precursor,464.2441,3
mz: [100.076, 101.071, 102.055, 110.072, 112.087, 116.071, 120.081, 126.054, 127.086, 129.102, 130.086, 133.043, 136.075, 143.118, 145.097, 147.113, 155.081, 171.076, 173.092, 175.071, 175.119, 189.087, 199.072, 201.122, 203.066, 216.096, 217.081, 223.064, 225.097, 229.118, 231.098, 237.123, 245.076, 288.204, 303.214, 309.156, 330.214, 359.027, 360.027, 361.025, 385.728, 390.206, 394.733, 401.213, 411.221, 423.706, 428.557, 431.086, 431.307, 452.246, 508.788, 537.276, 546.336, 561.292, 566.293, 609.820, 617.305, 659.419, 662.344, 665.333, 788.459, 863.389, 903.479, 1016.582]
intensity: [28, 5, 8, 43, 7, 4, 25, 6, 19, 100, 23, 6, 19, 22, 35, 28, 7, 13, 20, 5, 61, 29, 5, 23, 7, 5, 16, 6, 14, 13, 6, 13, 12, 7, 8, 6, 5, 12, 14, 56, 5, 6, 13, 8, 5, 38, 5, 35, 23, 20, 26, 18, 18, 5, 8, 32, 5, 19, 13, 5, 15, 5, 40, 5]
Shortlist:
1) ATSDLDEIDKKR (0.99)
Chemical formula: C57H99N17O23
Theoretical neutral mass: 1389.7100 Da
Protein's organism: Dreissena polymorpha
Precursor neutral mass: 1389.710 Da
Explained peaks: immonium E at 102.055; immonium R-NH3 at 112.087; a2 at 145.097; b2-H2O at 155.081; b2 at 173.092; y1 at 175.119; y2 at 303.214; y5++ at 330.214; y6-H2O++ at 385.728; y6++ at 394.733; y3 at 431.307; y7++ at 452.246; y8++ at 508.788; y4 at 546.336; y10++ at 609.820; y5 at 659.419; y6 at 788.459; y7 at 903.479; y8 at 1016.582

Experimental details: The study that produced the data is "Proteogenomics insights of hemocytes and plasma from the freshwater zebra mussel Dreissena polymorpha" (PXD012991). This one is from Dreissena polymorpha. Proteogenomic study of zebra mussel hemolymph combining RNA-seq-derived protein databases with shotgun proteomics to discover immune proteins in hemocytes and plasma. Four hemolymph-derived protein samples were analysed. Digestion: trypsin. Mass spectrometer used: Q Exactive.